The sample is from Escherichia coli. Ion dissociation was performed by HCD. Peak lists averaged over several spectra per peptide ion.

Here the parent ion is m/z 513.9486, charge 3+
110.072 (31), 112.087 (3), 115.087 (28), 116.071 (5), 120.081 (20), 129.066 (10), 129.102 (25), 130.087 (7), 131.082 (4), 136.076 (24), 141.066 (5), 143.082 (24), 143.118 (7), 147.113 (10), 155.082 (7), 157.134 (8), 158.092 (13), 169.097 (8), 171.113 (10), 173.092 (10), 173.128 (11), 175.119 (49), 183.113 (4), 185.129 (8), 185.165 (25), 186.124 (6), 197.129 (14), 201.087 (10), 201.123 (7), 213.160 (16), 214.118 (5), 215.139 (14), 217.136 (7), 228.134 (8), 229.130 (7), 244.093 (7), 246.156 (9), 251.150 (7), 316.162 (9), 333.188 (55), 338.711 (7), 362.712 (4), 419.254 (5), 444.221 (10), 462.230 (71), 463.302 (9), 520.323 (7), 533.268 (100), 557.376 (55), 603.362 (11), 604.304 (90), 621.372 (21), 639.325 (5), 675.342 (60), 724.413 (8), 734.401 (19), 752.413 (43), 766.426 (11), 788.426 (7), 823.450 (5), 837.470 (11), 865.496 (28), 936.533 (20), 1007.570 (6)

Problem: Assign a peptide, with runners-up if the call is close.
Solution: VILHGTMLAAAESAR [high]

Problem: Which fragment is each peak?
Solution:
| m/z | ion |
|---|---|
| 533.268 | y5 |
| 604.304 | y6 |
| 462.230 | y4 |
| 675.342 | y7 |
| 333.188 | y3 |
| 175.119 | y1 |
| 752.413 | b7 |
| 110.072 | immonium H |
| 865.496 | b8 |
| 115.087 | internal AA-CO |
| 185.165 | a2 |
| 143.082 | internal AA |
| 621.372 | b6 |
| 936.533 | b9 |
| 734.401 | b7-H2O |
| 213.160 | b2 |
| 158.092 | y1-NH3 |
| 603.362 | b6-H2O |
| 444.221 | y4-H2O |
| 201.087 | internal AE |
| 173.092 | internal AE-CO |
| 316.162 | y3-NH3 |
| 463.302 | b4 |
| 246.156 | y2 |
| 185.129 | internal LA |
| 157.134 | internal LA-CO |
| 724.413 | a7 |
| 788.426 | y8 |
| 251.150 | internal LH |
| 229.130 | y2-NH3 |
| 520.323 | b5 |
| 1007.570 | b10 |
| 214.118 | internal AAA |
| 112.087 | immonium R-NH3 |

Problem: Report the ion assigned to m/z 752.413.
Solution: Ion b7 is the peak at m/z 752.413: the first 7 residues (VILHGTM), charge 1+.

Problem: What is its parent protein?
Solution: Uncharacterized oxidoreductase YdgJ (ydgJ, P77376), residues 223 to 237.

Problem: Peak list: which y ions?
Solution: y1, y2, y3, y4, y5, y6, y7 and y8.